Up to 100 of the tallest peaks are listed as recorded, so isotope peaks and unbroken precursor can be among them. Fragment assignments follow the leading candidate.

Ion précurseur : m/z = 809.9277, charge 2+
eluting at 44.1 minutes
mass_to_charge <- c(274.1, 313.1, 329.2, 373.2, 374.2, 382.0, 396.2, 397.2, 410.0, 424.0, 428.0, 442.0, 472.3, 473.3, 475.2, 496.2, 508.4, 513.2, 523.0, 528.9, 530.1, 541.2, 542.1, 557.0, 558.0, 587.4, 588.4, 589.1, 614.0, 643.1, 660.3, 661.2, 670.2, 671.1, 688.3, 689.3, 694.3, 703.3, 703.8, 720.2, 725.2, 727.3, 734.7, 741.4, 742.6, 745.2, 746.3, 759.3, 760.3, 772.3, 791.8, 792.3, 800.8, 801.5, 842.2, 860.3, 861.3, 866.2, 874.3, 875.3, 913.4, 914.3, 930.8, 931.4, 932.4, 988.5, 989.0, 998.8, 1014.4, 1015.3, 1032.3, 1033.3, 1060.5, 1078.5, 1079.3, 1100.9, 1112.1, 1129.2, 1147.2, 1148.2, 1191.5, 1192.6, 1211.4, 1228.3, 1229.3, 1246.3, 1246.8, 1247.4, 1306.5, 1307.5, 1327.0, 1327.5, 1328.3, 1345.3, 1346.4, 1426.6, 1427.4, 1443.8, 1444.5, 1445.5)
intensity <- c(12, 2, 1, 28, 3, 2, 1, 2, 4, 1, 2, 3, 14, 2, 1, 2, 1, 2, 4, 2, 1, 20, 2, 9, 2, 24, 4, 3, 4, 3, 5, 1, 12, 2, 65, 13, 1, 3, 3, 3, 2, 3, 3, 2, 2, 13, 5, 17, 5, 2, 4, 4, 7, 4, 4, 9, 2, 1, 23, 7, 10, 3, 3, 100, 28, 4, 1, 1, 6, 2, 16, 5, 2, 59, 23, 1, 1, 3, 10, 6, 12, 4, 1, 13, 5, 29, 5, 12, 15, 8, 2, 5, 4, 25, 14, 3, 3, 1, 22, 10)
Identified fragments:
y9: 931.4
y6 or b7: 688.3
y10: 1078.5
y9 iso1: 932.4
y3: 373.2
y5 or y11-H2O²⁺: 587.4
y10 iso1: 1079.3
y8: 874.3
b15: 1444.5
b6: 541.2
y7: 759.3
b11: 1032.3
y12: 1306.5
y4: 472.3
b8: 745.2
y11: 1191.5
y2: 274.1
b7-H2O: 670.2
b15 iso1: 1445.5
b10-H2O or y9-H2O: 913.4
b9: 860.3
y12 iso1: 1307.5
y8 iso1: 875.3
b11-H2O: 1014.4
b8 iso1: 746.3
b11 iso1: 1033.3
b14-H2O: 1327.5
a7: 660.3
y7 iso1: 760.3
b5-H2O: 410.0
b9-H2O: 842.2
y11 iso1: 1192.6
b14-H2O iso1: 1328.3
y13²⁺: 703.3
b15-H2O iso1: 1427.4
b15-H2O: 1426.6
b8-H2O: 727.3
y3 iso1: 374.2
b7-H2O iso1: 671.1
a6: 513.2
b5: 428.0
b11-H2O iso1: 1015.3
b9 iso1: 861.3
b6 iso1: 542.1
y4 iso1: 473.3
Leading candidate: GGVVDLFGDATDVVVR
Certainty: 99%
Not ruled out: n/a
Modified residues: none
Mass error: +2.8 ppm
Cleavages seen: 12 of 15
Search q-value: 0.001
Measured neutral mass: 1617.841 Da
Residues whose order the peaks leave open: G1-V3, A10-T11

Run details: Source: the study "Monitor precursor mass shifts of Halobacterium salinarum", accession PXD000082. Species in the dataset: Halobacterium salinarum and Homo sapiens. Recorded for this sample: strain: NRC-1; material: gas vesicle-depleted cell lysate; medium: complex Halobacterium medium with trace metals (CM+). The protease used was trypsin. Instrument: LTQ Orbitrap, CID. Fragment m/z values are accurate only to about 0.5.